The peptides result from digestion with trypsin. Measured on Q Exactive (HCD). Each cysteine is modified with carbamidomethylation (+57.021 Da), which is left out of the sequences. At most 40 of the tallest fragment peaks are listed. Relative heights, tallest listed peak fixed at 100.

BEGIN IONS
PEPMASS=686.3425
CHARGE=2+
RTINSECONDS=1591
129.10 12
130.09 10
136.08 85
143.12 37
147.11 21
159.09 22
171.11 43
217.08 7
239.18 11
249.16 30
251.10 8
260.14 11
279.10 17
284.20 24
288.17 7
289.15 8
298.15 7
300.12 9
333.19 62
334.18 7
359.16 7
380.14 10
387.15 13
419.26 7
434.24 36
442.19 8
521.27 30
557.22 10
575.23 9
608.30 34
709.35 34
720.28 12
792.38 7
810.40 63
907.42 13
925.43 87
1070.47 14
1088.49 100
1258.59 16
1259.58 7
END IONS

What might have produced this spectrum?
1. LGIYDTTSSTWK (0.99)

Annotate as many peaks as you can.
1088.49 [y9+], 925.43 [y8+], 136.08 [imm Y], 810.40 [y7+], 333.19 [y2+], 171.11 [b2+], 143.12 [a2+], 434.24 [y3+], 608.30 [y5+], 709.35 [y6+], 521.27 [y4+], 284.20 [b3+], 159.09 [imm W], 147.11 [y1+], 279.10 [YD internal], 1258.59 [y11+], 1070.47 [y9-H2O+], 907.42 [y8-H2O+], 129.10 [y1-H2O+], 130.09 [y1-NH3+], 380.14 [YDT internal], 251.10 [YD-CO internal], 792.38 [y7-H2O+], 217.08 [DT internal], 334.18 [GIY internal]

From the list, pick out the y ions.
y1, y2, y3, y4, y5, y6, y7, y8, y9 and y11.